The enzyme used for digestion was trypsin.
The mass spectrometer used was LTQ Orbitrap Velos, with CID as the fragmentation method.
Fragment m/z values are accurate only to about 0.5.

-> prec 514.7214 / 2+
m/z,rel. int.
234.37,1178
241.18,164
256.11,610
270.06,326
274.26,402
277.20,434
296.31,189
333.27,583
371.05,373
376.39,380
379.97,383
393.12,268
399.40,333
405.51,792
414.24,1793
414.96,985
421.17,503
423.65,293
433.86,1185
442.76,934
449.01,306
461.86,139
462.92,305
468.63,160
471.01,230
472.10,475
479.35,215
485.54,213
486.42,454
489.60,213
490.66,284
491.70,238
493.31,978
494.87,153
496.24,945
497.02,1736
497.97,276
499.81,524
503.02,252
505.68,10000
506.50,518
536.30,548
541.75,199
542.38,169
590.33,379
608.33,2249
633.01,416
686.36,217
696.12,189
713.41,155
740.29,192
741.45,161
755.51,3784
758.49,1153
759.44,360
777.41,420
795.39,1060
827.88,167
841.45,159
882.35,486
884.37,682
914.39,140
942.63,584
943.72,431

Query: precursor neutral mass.
M = (m/z − 1.00728) × 2 = 1027.428 Da.

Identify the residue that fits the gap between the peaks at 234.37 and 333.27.
The observed gap, 98.90, agrees with the residue mass of valine (V), 99.07.

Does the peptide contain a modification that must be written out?
Yes. On the peptide: carbamidomethylation on C6.

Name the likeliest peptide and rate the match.
GSEFDC(cam)VSK (99%)

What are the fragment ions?
y2 = 234.37, b3-H2O = 256.11, b3 = 274.26, y3 = 333.27, b4 = 421.17, y7-H2O++ = 433.86, y7++ = 442.76, y4 = 493.31, precursor-H2O++ = 505.68, b5 = 536.30, y5-H2O = 590.33, y5 = 608.33, y6 = 755.51, b7-H2O = 777.41, b7 = 795.39, b8 = 882.35, y7 = 884.37

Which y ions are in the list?
y2, y3, y4, y5, y6 and y7.